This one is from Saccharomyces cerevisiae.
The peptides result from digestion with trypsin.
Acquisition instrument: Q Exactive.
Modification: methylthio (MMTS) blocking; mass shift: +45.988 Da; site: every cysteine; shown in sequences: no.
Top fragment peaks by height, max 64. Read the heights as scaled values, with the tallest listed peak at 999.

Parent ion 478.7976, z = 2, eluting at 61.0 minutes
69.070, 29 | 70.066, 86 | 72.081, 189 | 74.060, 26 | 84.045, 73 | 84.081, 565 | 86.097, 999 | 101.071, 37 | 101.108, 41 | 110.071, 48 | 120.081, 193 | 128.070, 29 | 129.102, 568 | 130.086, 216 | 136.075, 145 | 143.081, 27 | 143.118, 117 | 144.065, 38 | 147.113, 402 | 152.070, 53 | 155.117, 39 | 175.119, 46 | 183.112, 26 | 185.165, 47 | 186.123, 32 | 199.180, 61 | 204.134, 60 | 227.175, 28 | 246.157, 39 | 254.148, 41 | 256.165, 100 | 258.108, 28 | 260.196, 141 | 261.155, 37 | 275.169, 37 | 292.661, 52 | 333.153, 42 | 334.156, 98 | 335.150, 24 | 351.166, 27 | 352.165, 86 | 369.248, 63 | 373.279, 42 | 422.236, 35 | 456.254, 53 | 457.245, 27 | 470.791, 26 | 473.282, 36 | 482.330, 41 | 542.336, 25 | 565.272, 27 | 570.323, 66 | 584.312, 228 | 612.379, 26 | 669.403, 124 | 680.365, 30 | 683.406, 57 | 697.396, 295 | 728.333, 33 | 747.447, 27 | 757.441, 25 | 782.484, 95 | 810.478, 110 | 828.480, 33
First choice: RGELQLIK - 0.95
PTMs: none; Calculated monoisotopic mass: 955.5815 Da; Precursor mass error: -0.9 ppm; Intensity explained: 64%; Bonds covered: 4 of 7; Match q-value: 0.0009; Source protein: DNA polymerase epsilon catalytic subunit A (POL2, P21951); Position in protein: 989-996; Organism: Saccharomyces cerevisiae; Observed mass: 955.581 Da
Marked peaks: Imm-L/I = 86.097, y1-H2O = 129.102, Imm-K-NH3 = 84.081, y1 = 147.113, b6 = 697.396, b5 = 584.312, y1-NH3 = 130.086, y2 = 260.196, a6 = 669.403, b7 = 810.478, a7 = 782.484, Imm-E-H2O = 84.045, LI-CO internal = 199.180, b4 = 456.254, b5++ = 292.661, y3 = 373.279, Imm-K = 101.108, Imm-Q = 101.071, b6-NH3 = 680.365, LI internal = 227.175